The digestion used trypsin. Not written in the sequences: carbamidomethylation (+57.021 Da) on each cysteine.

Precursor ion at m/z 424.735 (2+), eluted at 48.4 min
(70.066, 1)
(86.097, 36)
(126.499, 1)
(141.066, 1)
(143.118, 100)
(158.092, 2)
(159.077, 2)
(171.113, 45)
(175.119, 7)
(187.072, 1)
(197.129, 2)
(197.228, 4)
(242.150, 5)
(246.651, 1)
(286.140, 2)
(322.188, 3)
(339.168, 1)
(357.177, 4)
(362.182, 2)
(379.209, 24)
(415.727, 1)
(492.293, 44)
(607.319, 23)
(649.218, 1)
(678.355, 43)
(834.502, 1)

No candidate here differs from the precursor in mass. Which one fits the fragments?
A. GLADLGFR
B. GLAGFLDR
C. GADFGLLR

Selected: A, GLADLGFR. The b and y ions that match come to 10 for A, 5 for B and 1 for C.

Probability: 99%
Matched peaks:
175.119,y1
322.188,y2
379.209,y3
492.293,y4
246.651,y4++
607.319,y5
678.355,y6
171.113,b2
242.150,b3
357.177,b4
158.092,y1-NH3
362.182,y3-NH3
339.168,b4-H2O
143.118,a2
415.727,precursor-H2O++
159.077,internal AD-CO
187.072,internal AD
286.140,internal DLG
86.097,Imm-L/I